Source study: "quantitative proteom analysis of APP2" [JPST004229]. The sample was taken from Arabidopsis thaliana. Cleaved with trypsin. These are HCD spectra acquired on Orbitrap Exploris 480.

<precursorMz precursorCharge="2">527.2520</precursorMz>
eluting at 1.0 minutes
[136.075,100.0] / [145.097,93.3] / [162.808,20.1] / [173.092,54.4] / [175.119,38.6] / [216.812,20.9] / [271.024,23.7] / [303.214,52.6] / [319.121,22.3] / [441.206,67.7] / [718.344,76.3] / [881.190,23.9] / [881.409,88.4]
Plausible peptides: {"TAYGNEDKR": "99%"}
Modified residues: none; Molecular formula: C43H68N14O17; Monoisotopic mass: 1052.4887 Da; Precursor mass error: +0.7 ppm; Explained intensity: 84%
Peak annotations: y1 = 175.119; y2 = 303.214; y6 = 718.344; y7 = 881.409; y7++ = 441.206; b2 = 173.092; a2 = 145.097; imm. Y = 136.075